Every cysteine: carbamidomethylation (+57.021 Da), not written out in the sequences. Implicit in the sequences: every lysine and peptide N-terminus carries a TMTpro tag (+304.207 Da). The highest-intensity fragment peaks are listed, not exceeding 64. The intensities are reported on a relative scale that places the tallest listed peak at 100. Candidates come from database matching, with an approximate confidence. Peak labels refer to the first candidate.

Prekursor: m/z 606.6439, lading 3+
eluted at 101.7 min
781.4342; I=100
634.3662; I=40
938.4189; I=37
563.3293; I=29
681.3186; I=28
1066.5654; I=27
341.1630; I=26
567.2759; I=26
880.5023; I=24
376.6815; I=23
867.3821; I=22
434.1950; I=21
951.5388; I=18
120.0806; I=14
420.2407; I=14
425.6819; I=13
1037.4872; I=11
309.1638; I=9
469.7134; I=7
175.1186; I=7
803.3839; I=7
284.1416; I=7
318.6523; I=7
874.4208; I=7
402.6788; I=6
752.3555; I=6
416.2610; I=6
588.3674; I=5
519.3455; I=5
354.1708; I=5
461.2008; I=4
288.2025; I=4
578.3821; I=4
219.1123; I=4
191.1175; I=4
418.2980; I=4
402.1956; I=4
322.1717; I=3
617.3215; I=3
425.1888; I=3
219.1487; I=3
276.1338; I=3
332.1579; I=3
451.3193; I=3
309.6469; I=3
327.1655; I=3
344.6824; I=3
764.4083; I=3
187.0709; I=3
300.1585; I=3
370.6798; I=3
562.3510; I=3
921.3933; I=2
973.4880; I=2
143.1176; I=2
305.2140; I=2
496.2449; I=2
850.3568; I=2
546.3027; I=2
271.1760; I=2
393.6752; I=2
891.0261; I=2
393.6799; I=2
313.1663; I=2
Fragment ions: 175.1186 = y1+ +R; 288.2025 = y2+ +L; 416.2610 = y3+ +Q; 563.3293 = y4+ +F; 634.3662 = y5+ +A; 781.4342 = y6+ +F; 880.5023 = y7+ +V; 951.5388 = y8+ +A; 1066.5654 = y9+ +D; 420.2407 = b1+ +D; 567.2759 = b2+ +M[Oxidation]; 681.3186 = b3+ +N; 752.3555 = b4+ +A; 867.3821 = b5+ +D; 938.4189 = b6+ +A; 1037.4872 = b7+ +V; 271.1760 = y2-NH3+; 546.3027 = y4-NH3+; 764.4083 = y6-NH3+; 617.3215 = y11-H2O++; 803.3839 = b5-CH4SO+; 850.3568 = b5-NH3+; 874.4208 = b6-CH4SO+; 921.3933 = b6-NH3+; 973.4880 = b7-CH4SO+; 187.0709 = int. AD; 191.1175 = int. FA-CO; 219.1123 = int. FA; 276.1338 = int. FQ; 120.0806 = F immonium; 305.2140 = whole tag
Top candidate: DM[Oxidation]NADAVFAFQLR (prob. 99%)
PTMs: oxidation on M2
Formula: C74[13C]7H125N19[15N]2O24S
Theoretical neutral mass: 1816.9103 Da
Mass error: -0.2 ppm
Matched intensity: 70%
Bond coverage: 12 of 12
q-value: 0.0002
Source protein: Bifunctional 3'-phosphoadenosine 5'-phosphosulfate synthase 1 (PAPSS1, O43252)
Location: 409-421
Organism: Homo sapiens
Residues the ladder does not order: none

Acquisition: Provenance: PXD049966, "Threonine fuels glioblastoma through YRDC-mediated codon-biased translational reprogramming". Sampled organism(s): Homo sapiens. The sample: strain: GSC456; material: glioblastoma stem cells; health: glioblastoma; fraction: 04. Protein digestion was performed with trypsin. The measurements used Orbitrap Fusion Lumos as the mass spectrometer and HCD for fragmentation.